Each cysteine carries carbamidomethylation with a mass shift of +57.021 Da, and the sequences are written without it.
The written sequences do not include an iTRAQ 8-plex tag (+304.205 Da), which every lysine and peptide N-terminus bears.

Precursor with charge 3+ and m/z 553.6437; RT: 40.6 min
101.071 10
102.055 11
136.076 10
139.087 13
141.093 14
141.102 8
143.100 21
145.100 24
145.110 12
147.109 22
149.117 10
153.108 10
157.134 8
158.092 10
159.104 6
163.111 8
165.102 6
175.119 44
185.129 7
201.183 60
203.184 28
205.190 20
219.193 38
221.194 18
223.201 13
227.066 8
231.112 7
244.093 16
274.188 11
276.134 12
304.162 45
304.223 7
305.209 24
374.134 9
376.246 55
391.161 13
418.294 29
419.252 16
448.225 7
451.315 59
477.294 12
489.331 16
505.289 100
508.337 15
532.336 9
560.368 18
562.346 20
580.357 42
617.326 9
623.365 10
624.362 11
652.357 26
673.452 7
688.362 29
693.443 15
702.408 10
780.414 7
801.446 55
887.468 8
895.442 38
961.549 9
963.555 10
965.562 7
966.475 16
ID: AEFQDALEK
Estimated confidence: 0.99
Modified residues: only the fixed ones
Elemental formula: C60[13C]14H119N17[15N]2O23
Calculated mass: 1657.9137 Da
Error: -2.6 ppm
Backbone bonds with an ion: 8 of 8
Matched peaks: 101.071 (Q immonium); 102.055 (E immonium); 305.209 (intact tag); 376.246 (b1); 391.161 (internal FQD); 451.315 (y1); 477.294 (a2); 505.289 (b2); 562.346 (y2-H2O); 580.357 (y2); 624.362 (a3); 652.357 (b3); 693.443 (y3); 780.414 (b4); 895.442 (b5); 966.475 (b6)

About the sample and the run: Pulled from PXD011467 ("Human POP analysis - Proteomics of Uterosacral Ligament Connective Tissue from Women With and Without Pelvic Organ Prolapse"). Species: Homo sapiens. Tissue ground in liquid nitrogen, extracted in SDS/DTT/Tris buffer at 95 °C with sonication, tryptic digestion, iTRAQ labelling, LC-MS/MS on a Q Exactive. The sample: material: uterosacral ligament connective tissue. Proteins were digested with trypsin. The instrument in this experiment was Q Exactive.